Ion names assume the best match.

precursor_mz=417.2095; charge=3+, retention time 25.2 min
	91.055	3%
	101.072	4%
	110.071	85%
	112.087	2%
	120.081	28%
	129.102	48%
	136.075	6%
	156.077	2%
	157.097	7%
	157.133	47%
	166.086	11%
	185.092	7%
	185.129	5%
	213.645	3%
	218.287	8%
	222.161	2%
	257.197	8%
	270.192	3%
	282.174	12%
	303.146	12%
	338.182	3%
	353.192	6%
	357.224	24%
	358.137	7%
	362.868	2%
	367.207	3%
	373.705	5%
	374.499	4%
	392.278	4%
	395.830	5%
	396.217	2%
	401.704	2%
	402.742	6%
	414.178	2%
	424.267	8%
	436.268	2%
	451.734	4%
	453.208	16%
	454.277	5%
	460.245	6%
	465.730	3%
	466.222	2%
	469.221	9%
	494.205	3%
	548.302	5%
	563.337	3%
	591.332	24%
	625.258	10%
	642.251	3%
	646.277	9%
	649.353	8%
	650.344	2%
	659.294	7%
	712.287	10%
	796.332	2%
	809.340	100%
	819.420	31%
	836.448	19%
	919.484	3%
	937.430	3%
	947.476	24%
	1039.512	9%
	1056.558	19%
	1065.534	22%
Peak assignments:
* 166.086 = y1
* 303.146 = y2
* 659.294 = y5
* 270.192 = b2
* 357.224 = b3
* 454.277 = b4
* 591.332 = b5
* 353.192 = b6^2+
* 819.420 = b7
* 947.476 = b8
* 414.178 = y3-NH3
* 436.268 = b4-H2O
* 401.704 = b7-NH3^2+
* 465.730 = b8-NH3^2+
* 563.337 = a5
* 919.484 = a8
* 101.072 = Q immonium
* 110.071 = H immonium
* 112.087 = R-NH3 immonium
* 120.081 = F immonium
Sequence: RISPHNNQHF [near certain, 99%]
Elemental formula: C54H80N20O15
Calculated monoisotopic mass: 1248.6112 Da
Error: -3.6 ppm
Explained intensity: 37%
Species: Homo sapiens
Measured neutral mass: 1248.607 Da
Residues the ladder does not order: R1-I2
Apparently also in the isolation window: AIKKPSGDDRY/3 at m/z 417.22, with b2 185.129, y2 338.182, y3 453.208, y5 625.258, y6 712.287, y7 809.340, y8 937.430, y9 1065.534

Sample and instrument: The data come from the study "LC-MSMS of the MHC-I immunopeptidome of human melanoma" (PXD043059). The biological source of the sample is Homo sapiens. Peptides analyzed as is, no protease digest. Instrument of acquisition: orbitrap.